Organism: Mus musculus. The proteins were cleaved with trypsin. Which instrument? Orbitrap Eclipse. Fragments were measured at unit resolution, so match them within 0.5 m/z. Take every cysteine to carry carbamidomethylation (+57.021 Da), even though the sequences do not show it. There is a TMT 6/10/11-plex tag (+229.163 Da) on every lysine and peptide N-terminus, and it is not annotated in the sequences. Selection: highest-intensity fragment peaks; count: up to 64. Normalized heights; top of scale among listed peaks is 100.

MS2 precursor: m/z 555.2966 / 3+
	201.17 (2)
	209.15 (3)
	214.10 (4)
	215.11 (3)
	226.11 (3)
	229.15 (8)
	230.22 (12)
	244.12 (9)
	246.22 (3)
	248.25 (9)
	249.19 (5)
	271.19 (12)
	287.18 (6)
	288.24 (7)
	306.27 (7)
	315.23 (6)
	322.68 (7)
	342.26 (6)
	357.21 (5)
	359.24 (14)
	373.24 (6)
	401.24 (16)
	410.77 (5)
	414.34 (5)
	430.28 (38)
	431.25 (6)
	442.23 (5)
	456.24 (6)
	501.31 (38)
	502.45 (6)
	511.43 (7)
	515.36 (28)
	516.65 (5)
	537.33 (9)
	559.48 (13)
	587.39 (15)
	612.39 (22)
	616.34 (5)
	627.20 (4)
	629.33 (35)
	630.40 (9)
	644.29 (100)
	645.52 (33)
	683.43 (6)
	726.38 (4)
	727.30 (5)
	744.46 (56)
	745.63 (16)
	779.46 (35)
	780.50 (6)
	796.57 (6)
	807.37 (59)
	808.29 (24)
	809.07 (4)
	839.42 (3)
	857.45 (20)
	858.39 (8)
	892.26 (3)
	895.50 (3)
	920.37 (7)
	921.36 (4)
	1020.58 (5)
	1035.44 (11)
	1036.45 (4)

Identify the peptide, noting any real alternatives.
1) GNWGYLDQAAALR 99%

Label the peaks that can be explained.
644.29: b4
807.37: b5
744.46: y7
501.31: y5
430.28: y4
629.33: y6
808.29: b5 M+1
612.39: y6-NH3
857.45: y8
401.24: b2
587.39: b3
359.24: y3
271.19: y2-NH3
1035.44: b7
630.40: y6 M+1
858.39: y8 M+1
288.24: y2
342.26: y3-NH3
315.23: y6++
287.18: b1
502.45: y5 M+1
431.25: y4 M+1
1020.58: y9
616.34: a4
726.38: y7-H2O
1036.45: b7 M+1
839.42: y8-H2O

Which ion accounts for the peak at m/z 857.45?
Peak m/z 857.45 -> y8: the last 8 residues (LDQAAALR), charge 1+.

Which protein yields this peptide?
Acylcarnitine hydrolase (Ces2c, Q91WG0), residues 196 to 208.